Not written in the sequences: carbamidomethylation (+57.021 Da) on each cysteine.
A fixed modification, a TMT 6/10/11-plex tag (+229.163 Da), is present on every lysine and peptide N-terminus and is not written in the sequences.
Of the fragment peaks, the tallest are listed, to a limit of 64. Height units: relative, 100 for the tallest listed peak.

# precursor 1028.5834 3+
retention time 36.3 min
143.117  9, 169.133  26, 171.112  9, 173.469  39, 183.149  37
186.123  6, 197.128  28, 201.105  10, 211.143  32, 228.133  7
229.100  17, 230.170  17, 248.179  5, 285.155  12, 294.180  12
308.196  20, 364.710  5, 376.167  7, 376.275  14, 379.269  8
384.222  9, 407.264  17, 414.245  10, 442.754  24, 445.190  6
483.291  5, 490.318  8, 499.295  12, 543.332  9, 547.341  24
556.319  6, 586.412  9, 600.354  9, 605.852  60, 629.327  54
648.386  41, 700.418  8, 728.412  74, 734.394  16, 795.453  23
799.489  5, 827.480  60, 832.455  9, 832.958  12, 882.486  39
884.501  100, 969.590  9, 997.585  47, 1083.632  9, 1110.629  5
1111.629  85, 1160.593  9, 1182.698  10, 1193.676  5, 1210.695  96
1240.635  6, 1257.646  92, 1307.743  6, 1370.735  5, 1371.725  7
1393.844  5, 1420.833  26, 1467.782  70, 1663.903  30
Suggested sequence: IEAGQVGINVPIPVPLPMFSFTGNK
How sure: 0.99
Formula: C138[13C]8H233N31[15N]2O37S
Calculated monoisotopic mass: 3082.7295 Da
Precursor error: -0.4 ppm
Explained intensity: 85%
Protein's organism: Chaetomium thermophilum
Neutral mass: 3082.728 Da
Stretches of unproven order: I1-A3, P13-V14, M18-F19
Annotation:
y1	376.275
y2	490.318
y3	547.341
y4	648.386
y5	795.453
y6	882.486
y8	1160.593
y9	1257.646
y9++	629.327
y10	1370.735
y11	1467.782
y11++	734.394
y13	1663.903
y13++	832.455
b3	543.332
b4	600.354
b5	728.412
b6	827.480
b7	884.501
b8	997.585
b9	1111.629
b10	1210.695
b11	1307.743
b12	1420.833
b10-NH3	1193.676
a5	700.418
a6	799.489
a8	969.590
a9	1083.632
a10	1182.698
int GI-CO	143.117
int VP-CO	169.133
int GI	171.112
int PI-CO	183.149
int VP	197.128
int PM-CO	201.105
int PI	211.143
int QV	228.133
int PM	229.100
int GQV	285.155
int PVP	294.180
int PIP	308.196
int PMF	376.167
int VGIN	384.222
int VPIP	407.264
cleaved tag	230.170
y13++ isotope	832.958

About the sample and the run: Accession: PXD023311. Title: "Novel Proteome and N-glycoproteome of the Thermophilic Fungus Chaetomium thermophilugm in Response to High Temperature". Sampled organism(s): Thermochaetoides thermophila. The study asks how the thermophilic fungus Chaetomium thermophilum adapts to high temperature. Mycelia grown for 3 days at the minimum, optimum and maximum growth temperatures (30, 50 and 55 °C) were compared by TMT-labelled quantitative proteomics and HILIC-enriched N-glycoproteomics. Recorded for this sample: strain: CGMCC 3.17990; material: mycelium; medium: CCM medium; time: 3 days growth; temperature: 30, 50 and 55 °C mixed in one TMT set; fraction: 14. Proteins were proteolysed with trypsin. MS2 spectra: HCD, acquired on Q Exactive Plus.